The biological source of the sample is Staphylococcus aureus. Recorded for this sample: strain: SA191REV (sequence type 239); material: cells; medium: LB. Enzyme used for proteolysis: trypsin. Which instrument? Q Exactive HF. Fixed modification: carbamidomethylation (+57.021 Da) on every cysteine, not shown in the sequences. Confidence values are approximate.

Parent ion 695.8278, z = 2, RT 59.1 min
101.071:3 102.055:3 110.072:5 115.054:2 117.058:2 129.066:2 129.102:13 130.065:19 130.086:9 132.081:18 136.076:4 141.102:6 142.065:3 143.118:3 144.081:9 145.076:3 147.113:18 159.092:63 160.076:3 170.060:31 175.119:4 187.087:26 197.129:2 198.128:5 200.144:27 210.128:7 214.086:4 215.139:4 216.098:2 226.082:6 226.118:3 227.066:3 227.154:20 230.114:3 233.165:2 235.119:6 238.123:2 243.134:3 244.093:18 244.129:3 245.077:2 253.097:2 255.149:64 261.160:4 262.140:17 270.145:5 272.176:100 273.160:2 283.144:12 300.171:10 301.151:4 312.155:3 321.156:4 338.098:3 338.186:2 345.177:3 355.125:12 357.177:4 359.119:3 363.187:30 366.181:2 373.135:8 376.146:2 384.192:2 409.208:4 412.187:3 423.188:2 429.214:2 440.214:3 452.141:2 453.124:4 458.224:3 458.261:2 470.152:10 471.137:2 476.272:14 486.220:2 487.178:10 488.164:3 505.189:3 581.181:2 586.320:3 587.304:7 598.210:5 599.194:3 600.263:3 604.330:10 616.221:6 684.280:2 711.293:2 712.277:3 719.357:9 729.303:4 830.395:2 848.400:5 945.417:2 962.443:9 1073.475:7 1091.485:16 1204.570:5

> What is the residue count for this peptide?
Length: 11 residues.

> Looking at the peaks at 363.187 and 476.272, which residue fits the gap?
The residue matching the gap of 113.085 is leucine or isoleucine (L/I), residue mass 113.084.

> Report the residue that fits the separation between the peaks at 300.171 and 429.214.
The two peaks differ by 129.043; this matches glutamate (E), residue mass 129.043.

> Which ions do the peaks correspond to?
101.071: imm. Q; 102.055: imm. E; 129.102: y(1)-H2O; 130.086: y(1)-NH3; 147.113: y(1); 159.092: imm. W; 197.129: int. IT-H2O; 215.139: int. IT; 216.098: int. EN-CO; 226.082: int. EN-H2O; 227.066: int. ED-H2O; 243.134: int. IE; 244.093: int. EN; 244.129: y(2)-H2O; 245.077: int. ED; 262.140: y(2); 272.176: a(2); 300.171: b(2); 345.177: y(3)-H2O; 355.125: int. ENE-H2O; 357.177: int. IEN; 359.119: int. NED; 363.187: y(3); 373.135: int. ENE; 429.214: b(3); 458.224: int. DQIT; 458.261: y(4)-H2O; 476.272: y(4); 486.220: int. IENE; 487.178: int. NEDQ; 488.164: int. ENED; 586.320: y(5)-H2O; 587.304: y(5)-NH3; 604.330: y(5); 719.357: y(6); 830.395: y(7)-H2O; 848.400: y(7); 945.417: y(8)-NH3; 962.443: y(8); 1073.475: y(9)-H2O; 1091.485: y(9); 1204.570: y(10)

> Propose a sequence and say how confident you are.
WIENEDQITDK, near certain, 99%

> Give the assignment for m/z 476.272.
The ion y(4) accounts for m/z 476.272: the last 4 residues (ITDK), charge 1+.